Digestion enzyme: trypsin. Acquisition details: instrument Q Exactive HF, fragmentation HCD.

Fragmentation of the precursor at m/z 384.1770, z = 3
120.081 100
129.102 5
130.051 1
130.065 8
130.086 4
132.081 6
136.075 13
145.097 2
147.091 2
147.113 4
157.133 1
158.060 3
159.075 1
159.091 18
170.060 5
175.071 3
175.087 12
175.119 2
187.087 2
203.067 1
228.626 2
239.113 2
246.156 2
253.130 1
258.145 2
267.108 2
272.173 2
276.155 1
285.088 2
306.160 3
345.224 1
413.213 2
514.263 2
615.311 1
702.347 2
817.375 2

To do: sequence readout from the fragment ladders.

Charge 3+ and m/z 384.1770 put the neutral mass of the precursor at 1149.509 Da.

y ladder, read from the C-terminal end, beginning with water plus a proton (19.018):
y1 147.113: +128.095 = K
y2 276.155: +129.042 = E
y3 413.213: +137.058 = H
y4 514.263: +101.050 = T
y5 615.311: +101.048 = T
y6 702.347: +87.036 = S
y7 817.375: +115.028 = D
Remaining mass between the last y ion and MH+: 333.14 = a gap that fits F + W (order open)

So far the sequence reads (333.14 Da)DSTTHEK, with masses in place of the unread parts.

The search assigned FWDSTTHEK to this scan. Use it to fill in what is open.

333.14 = FW (calculated 333.148)
The peptide's calculated mass is 1149.509 Da.

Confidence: very high, 98%
Peak labels:
147.113  y1
276.155  y2
413.213  y3
514.263  y4
615.311  y5
702.347  y6
817.375  y7
129.102  y1-H2O
130.086  y1-NH3
258.145  y2-H2O
306.160  a2
175.071  internal DS-CO
203.067  internal DS
239.113  internal TH
267.108  internal HE
120.081  imm(F)
159.091  imm(W)